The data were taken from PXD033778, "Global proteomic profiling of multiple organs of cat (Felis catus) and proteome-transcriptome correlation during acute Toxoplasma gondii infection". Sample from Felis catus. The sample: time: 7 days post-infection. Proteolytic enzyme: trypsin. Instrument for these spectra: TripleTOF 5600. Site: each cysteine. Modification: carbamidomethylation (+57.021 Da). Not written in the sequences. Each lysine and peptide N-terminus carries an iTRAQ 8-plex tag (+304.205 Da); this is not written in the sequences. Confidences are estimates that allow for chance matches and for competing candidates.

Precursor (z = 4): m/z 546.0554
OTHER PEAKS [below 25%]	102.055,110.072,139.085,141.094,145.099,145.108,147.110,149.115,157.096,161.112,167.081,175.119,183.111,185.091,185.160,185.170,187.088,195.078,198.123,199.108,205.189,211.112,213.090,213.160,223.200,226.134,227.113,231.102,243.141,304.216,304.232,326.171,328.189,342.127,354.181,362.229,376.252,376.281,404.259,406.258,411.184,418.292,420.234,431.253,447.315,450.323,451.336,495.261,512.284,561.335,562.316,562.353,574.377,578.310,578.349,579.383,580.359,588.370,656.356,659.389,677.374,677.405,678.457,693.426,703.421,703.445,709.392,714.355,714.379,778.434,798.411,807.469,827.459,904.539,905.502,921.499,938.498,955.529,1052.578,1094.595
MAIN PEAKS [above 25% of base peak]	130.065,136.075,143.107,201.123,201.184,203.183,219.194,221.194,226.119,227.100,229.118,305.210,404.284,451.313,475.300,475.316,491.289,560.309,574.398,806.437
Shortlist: {"WSVEVIPQQTEEK": 0.90}
Calculated mass: 2180.1939 Da; Mass error: -0.6 ppm; Intensity explained: 20%; Backbone bonds with an ion: 8 of 12; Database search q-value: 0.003; Organism: Felis catus; Measured neutral mass: 2180.192 Da
Explained peaks: Imm-E 102.055, intact tag 305.210, y1 451.313, b1 491.289, b2-18 560.309, y2-18 562.353, y2 580.359, b3-18 659.389, b3 677.405, y3 709.392, a4 778.434, b4 806.437, b5 905.502, y5-17 921.499, y5 938.498